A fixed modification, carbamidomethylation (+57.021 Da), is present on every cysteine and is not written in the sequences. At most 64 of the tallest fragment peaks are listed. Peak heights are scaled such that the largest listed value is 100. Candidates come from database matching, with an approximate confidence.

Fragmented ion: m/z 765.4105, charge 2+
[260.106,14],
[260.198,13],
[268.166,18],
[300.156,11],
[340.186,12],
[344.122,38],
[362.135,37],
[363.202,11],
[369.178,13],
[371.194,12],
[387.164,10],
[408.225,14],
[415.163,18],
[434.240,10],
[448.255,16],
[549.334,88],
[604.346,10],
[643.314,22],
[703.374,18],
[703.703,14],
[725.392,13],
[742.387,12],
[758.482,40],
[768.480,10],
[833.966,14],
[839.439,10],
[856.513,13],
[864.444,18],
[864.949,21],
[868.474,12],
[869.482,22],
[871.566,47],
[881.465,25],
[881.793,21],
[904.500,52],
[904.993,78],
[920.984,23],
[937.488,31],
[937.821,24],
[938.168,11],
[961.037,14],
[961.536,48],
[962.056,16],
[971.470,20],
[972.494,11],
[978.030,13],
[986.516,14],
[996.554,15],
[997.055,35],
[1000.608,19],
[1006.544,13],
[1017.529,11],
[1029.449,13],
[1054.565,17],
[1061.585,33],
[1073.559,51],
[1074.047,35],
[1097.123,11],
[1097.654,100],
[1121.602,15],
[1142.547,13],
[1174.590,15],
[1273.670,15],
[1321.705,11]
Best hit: [-17.0265]-QYSAPEISAQVLLK
Probability correct: 0.90
Mods: cyclisation to pyroglutamate on the N-terminus; Monoisotopic mass: 1528.8137 Da; Precursor mass error: -4.7 ppm; Intensity explained: 28%; Cleavages seen: 6 of 13; Protein's organism: Myxococcus xanthus; Residues the ladder does not order: Q1-S3, S8-L12, L13-K14
Assigned peaks: y2 260.198; y7 758.482; y8 871.566; y9 1000.608; y10 1097.654; y10^2 549.334; b3 362.135; b3-H2O 344.122; b4-H2O 415.163; int. PEI 340.186
Likely interfering peptide: VAAPPPAATPAAPAPAAEKPVEKPGHQVTSPFVGTFYR (5+, m/z 765.81): b7 604.346; y6 742.387; y8 986.516; y10 1174.590; y11 1273.670

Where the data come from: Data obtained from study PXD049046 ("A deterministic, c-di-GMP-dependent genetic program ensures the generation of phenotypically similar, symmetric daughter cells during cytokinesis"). Sampled organism(s): Myxococcus xanthus. Conditions of this sample: material: cells; treatment: biotin 100 µM and cephalexin 35 µg/ml; time: 4 h; medium: 1% CTT liquid medium; extract: streptavidin enrichment of biotinylated proteins, on-bead tryptic digest. The protease here was trypsin. Mass spectrometer Orbitrap Exploris 480, fragmentation HCD.